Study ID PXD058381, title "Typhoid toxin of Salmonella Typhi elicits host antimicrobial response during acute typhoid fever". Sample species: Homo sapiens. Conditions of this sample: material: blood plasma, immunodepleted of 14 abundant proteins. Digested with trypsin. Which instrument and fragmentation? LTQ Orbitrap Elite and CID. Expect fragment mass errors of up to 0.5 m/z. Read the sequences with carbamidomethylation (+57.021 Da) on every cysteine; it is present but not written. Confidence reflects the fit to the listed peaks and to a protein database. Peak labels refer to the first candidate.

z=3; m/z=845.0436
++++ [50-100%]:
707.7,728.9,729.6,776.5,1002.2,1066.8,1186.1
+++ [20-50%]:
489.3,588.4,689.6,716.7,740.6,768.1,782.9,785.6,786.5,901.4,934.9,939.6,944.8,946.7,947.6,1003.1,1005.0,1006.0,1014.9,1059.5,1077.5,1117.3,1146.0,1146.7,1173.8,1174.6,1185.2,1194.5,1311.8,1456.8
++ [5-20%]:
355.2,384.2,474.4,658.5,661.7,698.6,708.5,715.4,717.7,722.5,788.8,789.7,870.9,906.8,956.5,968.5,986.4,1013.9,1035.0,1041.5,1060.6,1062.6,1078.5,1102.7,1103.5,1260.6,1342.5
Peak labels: 384.2: b5-H2O, 489.3: y4, 588.4: y5, 689.6: y6, 728.9: y12²⁺, 776.5: y7, 785.6: y13²⁺, 901.4: y15²⁺, 939.6: y8, 944.8: y16²⁺, 1002.2: y17²⁺, 1059.5: b11-H2O, 1060.6: b11-H2O M+1, 1066.8: y18²⁺, 1077.5: b11, 1078.5: b11 M+1, 1102.7: y9, 1117.3: y19²⁺, 1146.0: y20²⁺, 1173.8: y10, 1174.6: b12, 1185.2: b22-H2O²⁺, 1456.8: y12
Possible identities: {"[+27.9949]-SGAGTEDSACIPWAYYSTVDQVK": 0.35, "S[+27.9949]GAGTEDSACIPWAYYSTVDQVK": 0.30, "SGAGT[+27.9949]EDSACIPWAYYSTVDQVK": 0.10}
Same sequence; the site is what is uncertain.